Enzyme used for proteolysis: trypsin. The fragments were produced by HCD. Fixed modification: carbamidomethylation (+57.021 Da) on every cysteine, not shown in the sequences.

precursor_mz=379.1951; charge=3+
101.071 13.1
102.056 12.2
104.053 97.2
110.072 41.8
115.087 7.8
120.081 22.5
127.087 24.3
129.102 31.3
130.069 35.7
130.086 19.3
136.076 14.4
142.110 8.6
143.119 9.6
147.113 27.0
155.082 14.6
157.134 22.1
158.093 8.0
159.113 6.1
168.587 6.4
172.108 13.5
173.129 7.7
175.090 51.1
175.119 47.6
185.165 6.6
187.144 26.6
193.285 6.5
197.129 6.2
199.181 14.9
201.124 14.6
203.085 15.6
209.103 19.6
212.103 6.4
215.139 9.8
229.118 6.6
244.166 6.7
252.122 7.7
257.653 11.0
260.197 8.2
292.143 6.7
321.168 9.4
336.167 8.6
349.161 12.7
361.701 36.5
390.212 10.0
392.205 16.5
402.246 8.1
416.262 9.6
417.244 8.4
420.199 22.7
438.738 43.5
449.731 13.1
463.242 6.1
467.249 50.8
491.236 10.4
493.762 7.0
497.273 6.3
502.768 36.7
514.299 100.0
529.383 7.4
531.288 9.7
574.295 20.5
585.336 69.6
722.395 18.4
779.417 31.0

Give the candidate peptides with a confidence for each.
1. MAGPGHAPLQ[Deamidated]R: almost certain

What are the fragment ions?
104.053 imm. M, 110.072 imm. H, 127.087 internal-GP-CO, 155.082 internal-GP, 158.093 y1-NH3, 175.090 a2, 175.119 y1, 203.085 b2, 209.103 internal-HA, 212.103 internal-GPG, 257.653 y4^2, 292.143 internal-PGH, 349.161 internal-GPGH, 361.701 y6^2, 390.212 y7^2, 417.244 y3, 438.738 y8^2, 467.249 y9^2, 497.273 y4-NH3, 502.768 y10^2, 514.299 y4, 585.336 y5, 722.395 y6, 779.417 y7

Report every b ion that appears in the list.
b2.